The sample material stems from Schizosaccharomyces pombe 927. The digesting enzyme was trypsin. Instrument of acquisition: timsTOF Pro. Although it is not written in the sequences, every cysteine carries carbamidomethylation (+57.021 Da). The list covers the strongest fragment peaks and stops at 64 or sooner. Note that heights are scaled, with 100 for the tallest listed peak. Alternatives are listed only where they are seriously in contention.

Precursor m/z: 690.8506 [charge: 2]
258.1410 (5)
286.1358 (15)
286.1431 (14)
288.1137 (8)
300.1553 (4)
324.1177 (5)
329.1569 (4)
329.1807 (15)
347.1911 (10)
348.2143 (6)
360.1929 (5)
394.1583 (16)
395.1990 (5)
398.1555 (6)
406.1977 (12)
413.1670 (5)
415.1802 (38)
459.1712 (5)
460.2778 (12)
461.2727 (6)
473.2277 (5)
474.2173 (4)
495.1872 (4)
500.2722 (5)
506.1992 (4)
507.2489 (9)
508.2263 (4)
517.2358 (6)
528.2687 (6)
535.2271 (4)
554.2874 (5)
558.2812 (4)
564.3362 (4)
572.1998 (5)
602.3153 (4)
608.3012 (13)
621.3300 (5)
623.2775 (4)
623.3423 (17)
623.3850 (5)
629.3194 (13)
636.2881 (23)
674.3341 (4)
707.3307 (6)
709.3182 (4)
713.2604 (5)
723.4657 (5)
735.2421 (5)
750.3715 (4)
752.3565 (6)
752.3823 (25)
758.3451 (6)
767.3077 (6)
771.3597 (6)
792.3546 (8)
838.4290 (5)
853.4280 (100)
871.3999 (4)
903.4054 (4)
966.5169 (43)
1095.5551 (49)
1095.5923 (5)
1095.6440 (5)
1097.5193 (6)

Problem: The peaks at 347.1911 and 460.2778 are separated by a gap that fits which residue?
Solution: Peak-to-peak difference 113.0867; matches leucine or isoleucine (L/I), residue mass 113.0841.

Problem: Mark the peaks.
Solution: a3 (258.1410), b3 (286.1431), AVE internal (300.1553), y3-H2O (329.1807), y3 (347.1911), TEY internal (394.1583), EYI internal (406.1977), b4 (415.1802), y4 (460.2778), EITE internal (473.2277), a5 (500.2722), ITEY internal (507.2489), b5 (528.2687), y5 (623.3423), b6 (629.3194), y6 (752.3823), b7 (758.3451), y7 (853.4280), b8-H2O (903.4054), y8 (966.5169), y9 (1095.5551)

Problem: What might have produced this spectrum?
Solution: DAVEITEYIEAK 99%

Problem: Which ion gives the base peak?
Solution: m/z 853.4280 is y7: the last 7 residues (TEYIEAK), charge 1+.

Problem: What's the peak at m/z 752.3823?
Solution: The peak at m/z 752.3823 is y6: the last 6 residues (EYIEAK), charge 1+.

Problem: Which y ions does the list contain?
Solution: y3, y4, y5, y6, y7, y8 and y9.